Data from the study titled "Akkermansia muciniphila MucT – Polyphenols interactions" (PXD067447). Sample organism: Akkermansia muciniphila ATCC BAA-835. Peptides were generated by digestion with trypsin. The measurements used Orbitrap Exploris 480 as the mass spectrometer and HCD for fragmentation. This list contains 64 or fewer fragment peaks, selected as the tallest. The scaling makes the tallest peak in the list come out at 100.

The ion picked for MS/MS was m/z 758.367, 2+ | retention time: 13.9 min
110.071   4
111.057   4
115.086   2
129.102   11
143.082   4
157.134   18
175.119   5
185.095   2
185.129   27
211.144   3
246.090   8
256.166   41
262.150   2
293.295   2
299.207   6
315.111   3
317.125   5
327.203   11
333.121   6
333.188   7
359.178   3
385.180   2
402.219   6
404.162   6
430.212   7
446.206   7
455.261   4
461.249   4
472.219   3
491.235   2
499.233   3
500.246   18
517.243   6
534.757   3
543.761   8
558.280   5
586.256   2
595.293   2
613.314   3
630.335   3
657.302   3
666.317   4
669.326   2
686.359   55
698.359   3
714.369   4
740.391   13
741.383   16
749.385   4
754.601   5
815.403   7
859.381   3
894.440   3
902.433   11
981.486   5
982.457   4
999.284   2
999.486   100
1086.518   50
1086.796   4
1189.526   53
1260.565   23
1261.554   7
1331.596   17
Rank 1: ALAACSPSEPQQARS
Match confidence: 99%
Bond coverage: 11 of 14; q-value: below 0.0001
What each peak is: 999.486 -> y9 | 686.359 -> y6 | 1189.526 -> y11 | 1086.518 -> y10 | 256.166 -> b3 | 185.129 -> b2 | 1260.565 -> y12 | 157.134 -> a2 | 500.246 -> y9²⁺ | 1331.596 -> y13 | 902.433 -> y8 | 327.203 -> b4 | 543.761 -> y10²⁺ | 246.090 -> AAC internal | 815.403 -> y7 | 333.188 -> y3 | 430.212 -> b5 | 517.243 -> b6 | 299.207 -> a4 | 333.121 -> AACS internal | 402.219 -> a5 | 143.082 -> AA internal | 982.457 -> y9-NH3 | 461.249 -> y4 | 657.302 -> y13-H2O²⁺ | 359.178 -> LAAC internal | 499.233 -> b6-H2O | 534.757 -> y10-H2O²⁺ | 669.326 -> y6-NH3 | 115.086 -> AA-CO internal | 586.256 -> y11-H2O²⁺ | 262.150 -> y2